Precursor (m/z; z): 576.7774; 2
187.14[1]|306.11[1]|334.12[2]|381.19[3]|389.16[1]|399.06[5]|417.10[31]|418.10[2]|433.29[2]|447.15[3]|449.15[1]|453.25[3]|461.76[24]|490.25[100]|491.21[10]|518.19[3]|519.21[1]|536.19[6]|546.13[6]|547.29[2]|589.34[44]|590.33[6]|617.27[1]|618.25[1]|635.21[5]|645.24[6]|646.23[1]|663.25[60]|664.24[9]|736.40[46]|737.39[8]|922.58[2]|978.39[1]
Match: DDWFVPAFR [0.99]
Modified residues: none | Explained intensity: 94% | Backbone bonds with an ion: 5 of 8 | Observed mass: 1151.540 Da | Order not fixed by the main ion series: P6-F8
Matched peaks:
- 389.16: a3
- 399.06: b3-H2O
- 417.10: b3
- 418.10: b3 isotope
- 461.76: y7++
- 490.25: y4
- 491.21: y4 isotope
- 536.19: a4
- 546.13: b4-H2O
- 547.29: b4-H2O isotope
- 589.34: y5
- 590.33: y5 isotope
- 635.21: a5
- 645.24: b5-H2O
- 663.25: b5
- 664.24: b5 isotope
- 736.40: y6
- 737.39: y6 isotope
- 922.58: y7
- 978.39: b8

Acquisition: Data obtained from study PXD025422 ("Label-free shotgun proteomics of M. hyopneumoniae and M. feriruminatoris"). The study's record names Mesomycoplasma hyopneumoniae 232 and Mycoplasma feriruminatoris. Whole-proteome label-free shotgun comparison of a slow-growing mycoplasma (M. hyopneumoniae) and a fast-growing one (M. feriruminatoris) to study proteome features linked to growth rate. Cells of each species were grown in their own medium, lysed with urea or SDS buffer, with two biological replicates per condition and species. Experimental condition: strain: 232; material: cells; medium: Hayflick medium without glucose with 0.5% sodium pyruvate; time: 48 h growth. Proteins were proteolysed with trypsin. MS2 spectra: CID, acquired on LTQ Orbitrap Velos. Low-resolution MS/MS; allow 0.5 m/z on fragment masses.